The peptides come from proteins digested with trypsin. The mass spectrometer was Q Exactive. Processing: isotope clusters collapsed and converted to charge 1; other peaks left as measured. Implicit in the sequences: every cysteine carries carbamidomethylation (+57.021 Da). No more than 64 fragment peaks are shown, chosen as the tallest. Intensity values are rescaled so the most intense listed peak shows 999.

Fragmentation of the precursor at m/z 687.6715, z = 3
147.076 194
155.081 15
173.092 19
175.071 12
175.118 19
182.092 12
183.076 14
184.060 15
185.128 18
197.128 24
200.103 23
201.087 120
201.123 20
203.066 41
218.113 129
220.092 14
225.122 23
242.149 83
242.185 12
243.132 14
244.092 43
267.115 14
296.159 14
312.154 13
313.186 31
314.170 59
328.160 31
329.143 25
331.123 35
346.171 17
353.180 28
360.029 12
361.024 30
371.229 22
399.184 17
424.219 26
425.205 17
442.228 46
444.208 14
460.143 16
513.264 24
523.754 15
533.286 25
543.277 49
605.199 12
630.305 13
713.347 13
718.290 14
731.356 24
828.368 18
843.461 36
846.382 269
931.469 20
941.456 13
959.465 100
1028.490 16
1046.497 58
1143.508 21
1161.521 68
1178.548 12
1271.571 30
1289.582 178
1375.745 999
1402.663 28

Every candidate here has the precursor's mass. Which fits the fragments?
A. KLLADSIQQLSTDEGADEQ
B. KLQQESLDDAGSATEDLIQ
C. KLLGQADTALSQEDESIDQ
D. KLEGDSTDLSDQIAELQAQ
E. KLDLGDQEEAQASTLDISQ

Option D.

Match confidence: confident
Identified fragments: y1 = 147.08, int(DS-CO) = 175.07, int(IA) = 185.13, y2-H2O = 200.10, y2-NH3 = 201.09, int(LS) = 201.12, int(DS) = 203.07, y2 = 218.11, int(LE-H2O) = 225.12, int(QI) = 242.15, b2 = 242.19, int(LE) = 243.13, int(DQ) = 244.09, int(IAE-H2O) = 296.16, int(QIA) = 313.19, int(IAE) = 314.17, y3-H2O = 328.16, y3-NH3 = 329.14, int(SDQ) = 331.12, y3 = 346.17, b3 = 371.23, y4-NH3 = 442.23, int(LSDQ) = 444.21, b10++ = 523.75, b5 = 543.28, b6 = 630.31, b7-H2O = 713.35, b7 = 731.36, b8-H2O = 828.37, b8 = 846.38, a9 = 931.47, b9-H2O = 941.46, b9 = 959.47, b10-H2O = 1028.49, b10 = 1046.50, b11-H2O = 1143.51, b11 = 1161.52, b12-H2O = 1271.57, b12 = 1289.58, b13 = 1402.66